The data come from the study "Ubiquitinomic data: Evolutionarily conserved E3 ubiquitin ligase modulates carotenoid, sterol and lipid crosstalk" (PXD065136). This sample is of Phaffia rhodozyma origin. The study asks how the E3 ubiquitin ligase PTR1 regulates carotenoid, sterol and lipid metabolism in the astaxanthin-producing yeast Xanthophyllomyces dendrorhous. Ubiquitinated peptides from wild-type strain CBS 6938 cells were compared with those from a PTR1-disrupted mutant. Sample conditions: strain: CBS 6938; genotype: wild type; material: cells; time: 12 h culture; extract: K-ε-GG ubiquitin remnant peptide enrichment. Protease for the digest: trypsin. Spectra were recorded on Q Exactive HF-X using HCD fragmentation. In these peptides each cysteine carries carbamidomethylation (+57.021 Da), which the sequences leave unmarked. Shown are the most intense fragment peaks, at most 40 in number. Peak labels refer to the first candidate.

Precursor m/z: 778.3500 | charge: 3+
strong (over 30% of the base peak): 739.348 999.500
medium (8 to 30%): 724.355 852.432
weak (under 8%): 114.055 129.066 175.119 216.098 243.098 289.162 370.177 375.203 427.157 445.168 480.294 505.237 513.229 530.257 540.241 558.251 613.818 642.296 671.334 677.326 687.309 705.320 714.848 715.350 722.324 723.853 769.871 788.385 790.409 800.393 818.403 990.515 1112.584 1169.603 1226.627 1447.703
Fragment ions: {"y4": 480.294, "y8": 990.515, "y12²⁺": 723.853, "b1 +[Acetyl]-A": 114.055, "b2 +E": 243.098, "y12-H2O²⁺": 714.848, "y12-NH3²⁺": 715.350}
Proposed sequence: [Acetyl]-AEEDNSAGAPETEPHFEPVHK
Match probability: 90%
PTMs: acetylation on the N-terminus
Monoisotopic mass: 2332.0244 Da
Share of listed intensity explained: 8%
Bonds covered: 5 of 20
Protein: Ran-specific gtpase-activating protein (A0A0F7SY04)
Organism: Phaffia rhodozyma
Another precursor seems to contribute: GASDGGIFIPHSENR, 2+, precursor 778.88. Ions: b2 129.066, y1 175.119, b3 216.098, y2 289.162, b6 445.168, y4 505.237, b7 558.251, y5 642.296, b8 705.320, y6 739.348, b9 818.403, y7 852.432, y8 999.500, y9 1112.584, y10 1169.603, y11 1226.627